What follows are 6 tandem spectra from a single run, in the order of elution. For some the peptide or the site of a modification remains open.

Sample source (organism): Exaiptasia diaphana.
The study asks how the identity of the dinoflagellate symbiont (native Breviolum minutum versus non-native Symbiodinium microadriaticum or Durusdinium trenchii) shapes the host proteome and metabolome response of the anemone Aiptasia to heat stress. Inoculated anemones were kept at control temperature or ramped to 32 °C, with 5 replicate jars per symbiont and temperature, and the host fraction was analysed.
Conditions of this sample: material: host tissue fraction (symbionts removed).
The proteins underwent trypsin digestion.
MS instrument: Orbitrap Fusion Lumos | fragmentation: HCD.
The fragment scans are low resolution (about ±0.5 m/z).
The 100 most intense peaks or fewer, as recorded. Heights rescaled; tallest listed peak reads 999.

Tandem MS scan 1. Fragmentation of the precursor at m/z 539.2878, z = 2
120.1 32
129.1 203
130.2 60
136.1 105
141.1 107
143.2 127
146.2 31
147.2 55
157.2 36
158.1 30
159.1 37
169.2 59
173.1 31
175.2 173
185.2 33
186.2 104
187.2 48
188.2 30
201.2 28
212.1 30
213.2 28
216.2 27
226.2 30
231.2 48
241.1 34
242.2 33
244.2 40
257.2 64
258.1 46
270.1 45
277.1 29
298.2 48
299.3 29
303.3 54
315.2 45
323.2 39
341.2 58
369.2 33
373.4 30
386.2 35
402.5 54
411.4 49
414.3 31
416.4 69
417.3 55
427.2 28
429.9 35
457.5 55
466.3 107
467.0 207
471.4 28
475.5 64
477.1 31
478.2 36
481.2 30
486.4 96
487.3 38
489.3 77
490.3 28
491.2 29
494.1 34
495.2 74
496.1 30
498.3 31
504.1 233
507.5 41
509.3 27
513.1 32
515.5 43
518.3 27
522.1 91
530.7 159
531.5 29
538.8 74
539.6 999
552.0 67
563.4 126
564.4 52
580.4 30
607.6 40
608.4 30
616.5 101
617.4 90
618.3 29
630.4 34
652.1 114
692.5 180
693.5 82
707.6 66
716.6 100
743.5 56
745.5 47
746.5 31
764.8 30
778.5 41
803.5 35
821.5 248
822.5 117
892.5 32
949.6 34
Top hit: AGQEEFLKR [0.99]
Backbone bonds with an ion: 8 of 8
Explained peaks:
m/z 175.2: y1
m/z 303.3: y2
m/z 416.4: y3
m/z 563.4: y4
m/z 692.5: y5
m/z 821.5: y6
m/z 411.4: y6^2
m/z 949.6: y7
m/z 504.1: y8^2
m/z 129.1: b2
m/z 257.2: b3
m/z 386.2: b4
m/z 157.2: y1-H2O
m/z 803.5: y6-H2O
m/z 369.2: b4-NH3
m/z 530.7: precursor-H2O^2
m/z 120.1: imm F
m/z 564.4: y4 iso1
m/z 693.5: y5 iso1
m/z 822.5: y6 iso1

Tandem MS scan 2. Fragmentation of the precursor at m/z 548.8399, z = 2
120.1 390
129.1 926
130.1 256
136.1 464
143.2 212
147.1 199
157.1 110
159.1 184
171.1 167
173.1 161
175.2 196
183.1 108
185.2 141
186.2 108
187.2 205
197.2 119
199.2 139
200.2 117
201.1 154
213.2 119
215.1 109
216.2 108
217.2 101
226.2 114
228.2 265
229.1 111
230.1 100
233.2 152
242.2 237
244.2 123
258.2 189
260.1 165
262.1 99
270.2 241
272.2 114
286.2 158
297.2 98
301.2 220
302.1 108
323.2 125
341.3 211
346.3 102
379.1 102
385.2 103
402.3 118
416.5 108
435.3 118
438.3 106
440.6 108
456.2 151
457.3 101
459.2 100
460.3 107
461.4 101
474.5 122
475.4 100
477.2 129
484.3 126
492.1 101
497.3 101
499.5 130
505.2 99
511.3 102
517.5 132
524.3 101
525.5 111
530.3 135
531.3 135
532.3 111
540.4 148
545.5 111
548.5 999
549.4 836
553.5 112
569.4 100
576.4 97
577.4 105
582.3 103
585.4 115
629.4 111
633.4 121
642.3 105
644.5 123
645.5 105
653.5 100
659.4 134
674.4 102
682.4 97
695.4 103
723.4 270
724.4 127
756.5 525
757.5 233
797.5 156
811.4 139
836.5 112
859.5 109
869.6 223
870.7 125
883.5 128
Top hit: VKLPSGLTPGK [0.98]
Backbone bonds with an ion: 7 of 10
From protein: Uncharacterized protein (A0A913XC93)
Position in protein: 59-69
Explained peaks:
m/z 147.1: y1
m/z 301.2: y3
m/z 402.3: y4
m/z 659.4: y7
m/z 756.5: y8
m/z 869.6: y9
m/z 228.2: b2
m/z 341.3: b3
m/z 438.3: b4
m/z 582.3: b6
m/z 695.4: b7
m/z 129.1: y1-H2O
m/z 187.2: y2-NH3
m/z 385.2: y4-NH3
m/z 323.2: b3-H2O
m/z 497.3: y5-H2O or a5
m/z 757.5: y8 iso1
m/z 870.7: y9 iso1

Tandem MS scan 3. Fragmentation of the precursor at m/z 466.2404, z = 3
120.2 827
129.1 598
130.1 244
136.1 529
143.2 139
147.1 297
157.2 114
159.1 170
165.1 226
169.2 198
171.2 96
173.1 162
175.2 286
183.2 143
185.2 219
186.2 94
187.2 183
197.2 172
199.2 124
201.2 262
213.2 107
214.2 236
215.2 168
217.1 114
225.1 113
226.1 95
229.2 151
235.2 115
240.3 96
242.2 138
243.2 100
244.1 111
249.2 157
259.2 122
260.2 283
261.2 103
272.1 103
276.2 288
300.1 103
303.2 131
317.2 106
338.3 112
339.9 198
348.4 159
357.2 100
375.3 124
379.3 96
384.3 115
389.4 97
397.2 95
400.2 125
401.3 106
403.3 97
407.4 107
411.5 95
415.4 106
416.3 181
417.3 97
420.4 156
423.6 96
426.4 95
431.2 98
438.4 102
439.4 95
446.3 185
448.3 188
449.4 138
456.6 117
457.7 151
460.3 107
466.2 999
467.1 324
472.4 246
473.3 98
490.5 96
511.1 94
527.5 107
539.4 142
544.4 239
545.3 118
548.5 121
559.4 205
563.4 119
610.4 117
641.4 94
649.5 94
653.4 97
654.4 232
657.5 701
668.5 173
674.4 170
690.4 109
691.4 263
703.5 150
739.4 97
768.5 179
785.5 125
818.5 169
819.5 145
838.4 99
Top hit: VDSHGNIDLADLK [0.99]
Backbone bonds with an ion: 9 of 12
From protein: glycine dehydrogenase (aminomethyl-transferring) (A0A913YKH8)
Position in protein: 446-458
Explained peaks:
m/z 147.1: y1
m/z 260.2: y2
m/z 375.3: y3
m/z 446.3: y4
m/z 559.4: y5
m/z 674.4: y6
m/z 548.5: y10^2
m/z 649.5: y12^2
m/z 610.4: b6
m/z 838.4: b8
m/z 129.1: y1-H2O
m/z 187.2: a2

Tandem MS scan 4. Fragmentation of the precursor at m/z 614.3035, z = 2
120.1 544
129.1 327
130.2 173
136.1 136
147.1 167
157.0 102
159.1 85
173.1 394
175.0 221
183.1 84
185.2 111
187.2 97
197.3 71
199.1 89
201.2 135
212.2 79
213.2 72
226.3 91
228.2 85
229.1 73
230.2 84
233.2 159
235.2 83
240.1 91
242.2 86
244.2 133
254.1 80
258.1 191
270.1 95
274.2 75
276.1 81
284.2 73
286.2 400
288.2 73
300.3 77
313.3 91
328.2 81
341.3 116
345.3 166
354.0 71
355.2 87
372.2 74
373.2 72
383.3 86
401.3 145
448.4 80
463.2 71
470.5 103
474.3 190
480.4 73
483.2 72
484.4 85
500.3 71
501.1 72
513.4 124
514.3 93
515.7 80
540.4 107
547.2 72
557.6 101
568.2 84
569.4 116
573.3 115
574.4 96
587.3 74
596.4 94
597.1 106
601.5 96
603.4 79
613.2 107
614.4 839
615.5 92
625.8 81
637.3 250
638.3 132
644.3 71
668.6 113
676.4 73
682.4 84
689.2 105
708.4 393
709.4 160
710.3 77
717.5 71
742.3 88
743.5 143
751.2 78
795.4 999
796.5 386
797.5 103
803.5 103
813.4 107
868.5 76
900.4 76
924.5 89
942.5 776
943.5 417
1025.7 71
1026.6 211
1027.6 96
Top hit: DGLFSAYEAVR [0.99]
Backbone bonds with an ion: 9 of 10
From protein: Coactosin-like protein (A0A913WRA1)
Position in protein: 7-17
Explained peaks:
m/z 175.0: y1
m/z 274.2: y2
m/z 345.3: y3
m/z 474.3: y4
m/z 637.3: y5
m/z 708.4: y6
m/z 795.4: y7
m/z 942.5: y8
m/z 173.1: b2
m/z 286.2: b3
m/z 328.2: y3-NH3
m/z 924.5: y8-H2O
m/z 573.3: b6-H2O
m/z 258.1: a3
m/z 120.1: imm F
m/z 136.1: imm Y
m/z 638.3: y5 iso1
m/z 709.4: y6 iso1
m/z 796.5: y7 iso1
m/z 943.5: y8 iso1

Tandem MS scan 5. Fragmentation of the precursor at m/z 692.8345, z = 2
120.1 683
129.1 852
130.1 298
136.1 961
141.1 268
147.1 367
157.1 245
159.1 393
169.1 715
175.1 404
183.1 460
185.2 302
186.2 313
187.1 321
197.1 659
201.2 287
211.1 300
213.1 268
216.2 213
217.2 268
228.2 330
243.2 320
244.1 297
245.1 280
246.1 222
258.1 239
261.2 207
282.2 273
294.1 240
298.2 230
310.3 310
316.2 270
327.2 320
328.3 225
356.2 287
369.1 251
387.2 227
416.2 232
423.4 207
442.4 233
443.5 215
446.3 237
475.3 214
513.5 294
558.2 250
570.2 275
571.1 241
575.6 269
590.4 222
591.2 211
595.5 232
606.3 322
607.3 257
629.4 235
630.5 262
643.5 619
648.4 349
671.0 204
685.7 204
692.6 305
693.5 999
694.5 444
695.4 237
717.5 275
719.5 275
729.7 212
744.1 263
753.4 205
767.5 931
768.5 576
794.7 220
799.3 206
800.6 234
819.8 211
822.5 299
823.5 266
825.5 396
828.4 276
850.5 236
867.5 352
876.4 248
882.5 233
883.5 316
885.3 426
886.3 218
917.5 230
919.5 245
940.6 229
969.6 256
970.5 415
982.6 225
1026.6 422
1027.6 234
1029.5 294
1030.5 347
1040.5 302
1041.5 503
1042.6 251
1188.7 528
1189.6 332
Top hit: no confident match

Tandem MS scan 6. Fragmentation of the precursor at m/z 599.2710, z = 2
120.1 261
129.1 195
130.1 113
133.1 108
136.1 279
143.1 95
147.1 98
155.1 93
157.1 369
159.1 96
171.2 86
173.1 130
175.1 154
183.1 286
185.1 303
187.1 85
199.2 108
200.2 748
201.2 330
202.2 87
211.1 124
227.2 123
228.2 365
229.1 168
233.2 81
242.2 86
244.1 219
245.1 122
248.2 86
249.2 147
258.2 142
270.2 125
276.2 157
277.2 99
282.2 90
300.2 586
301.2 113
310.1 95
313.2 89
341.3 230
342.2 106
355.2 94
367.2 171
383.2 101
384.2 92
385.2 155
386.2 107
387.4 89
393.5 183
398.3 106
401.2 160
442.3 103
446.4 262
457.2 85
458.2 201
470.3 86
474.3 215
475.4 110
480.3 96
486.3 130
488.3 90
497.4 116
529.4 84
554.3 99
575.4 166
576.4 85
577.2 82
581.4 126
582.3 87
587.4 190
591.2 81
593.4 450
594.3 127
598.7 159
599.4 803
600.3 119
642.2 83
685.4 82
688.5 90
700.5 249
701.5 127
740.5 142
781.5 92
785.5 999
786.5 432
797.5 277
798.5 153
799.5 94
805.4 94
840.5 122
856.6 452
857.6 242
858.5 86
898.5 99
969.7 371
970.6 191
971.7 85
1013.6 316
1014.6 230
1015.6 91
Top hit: [Gln->pyro-Glu]-QEC[Carbamidomethyl]GFFGITR [0.85]
Backbone bonds with an ion: 6 of 9
From protein: P-type domain-containing protein (A0A913XL48)
Position in protein: 108-117
Explained peaks:
m/z 175.1: y1
m/z 276.2: y2
m/z 446.4: y4
m/z 593.4: y5
m/z 740.5: y6
m/z 797.5: y7
m/z 401.2: b3
m/z 458.2: b4
m/z 157.1: y1-H2O
m/z 383.2: b3-H2O
m/z 120.1: imm F
m/z 594.3: y5 iso1
m/z 798.5: y7 iso1